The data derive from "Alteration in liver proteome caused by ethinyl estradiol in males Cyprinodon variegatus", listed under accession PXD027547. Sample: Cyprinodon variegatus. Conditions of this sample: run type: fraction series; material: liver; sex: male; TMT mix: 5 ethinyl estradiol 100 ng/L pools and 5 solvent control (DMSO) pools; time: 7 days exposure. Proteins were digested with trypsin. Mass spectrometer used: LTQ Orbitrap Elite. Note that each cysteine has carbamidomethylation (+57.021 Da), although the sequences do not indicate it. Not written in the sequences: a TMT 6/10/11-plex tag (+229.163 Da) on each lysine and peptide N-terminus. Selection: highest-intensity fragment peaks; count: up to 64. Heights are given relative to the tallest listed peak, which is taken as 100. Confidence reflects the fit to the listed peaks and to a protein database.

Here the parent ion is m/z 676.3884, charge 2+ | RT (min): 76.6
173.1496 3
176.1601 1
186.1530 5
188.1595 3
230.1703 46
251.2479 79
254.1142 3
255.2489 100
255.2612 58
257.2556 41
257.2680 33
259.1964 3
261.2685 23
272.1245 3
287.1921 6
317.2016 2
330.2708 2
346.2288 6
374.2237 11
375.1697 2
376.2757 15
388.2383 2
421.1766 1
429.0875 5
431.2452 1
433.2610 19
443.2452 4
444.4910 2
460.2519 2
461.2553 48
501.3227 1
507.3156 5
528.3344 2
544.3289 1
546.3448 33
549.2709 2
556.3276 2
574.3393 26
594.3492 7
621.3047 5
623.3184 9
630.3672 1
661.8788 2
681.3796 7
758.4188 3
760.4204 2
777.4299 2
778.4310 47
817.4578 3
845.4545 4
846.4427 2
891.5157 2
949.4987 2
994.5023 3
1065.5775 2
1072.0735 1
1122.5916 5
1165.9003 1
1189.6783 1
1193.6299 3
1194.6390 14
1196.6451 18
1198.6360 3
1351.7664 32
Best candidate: GSSIPSSMK - very strong
PTMs: only the fixed ones
Molecular formula: C52[13C]8H104N12[15N]2O18S
Theoretical neutral mass: 1350.7583 Da
Intensity explained: 43%
Bonds covered: 8 of 8
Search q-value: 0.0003
Species: Cyprinodon variegatus
Peak annotations: 376.2757 is y1; 507.3156 is y2; 594.3492 is y3; 681.3796 is y4; 778.4310 is y5; 891.5157 is y6; 1065.5775 is y8; 287.1921 is b1; 374.2237 is b2; 461.2553 is b3; 574.3393 is b4; 758.4188 is b6; 845.4545 is b7; 760.4204 is y5-H2O; 443.2452 is b3-H2O; 556.3276 is b4-H2O; 259.1964 is a1; 346.2288 is a2; 433.2610 is a3; 546.3448 is a4; 817.4578 is a7; 1351.7664 is precursor; 254.1142 is int. PSS-H2O; 272.1245 is int. PSS; 230.1703 is intact tag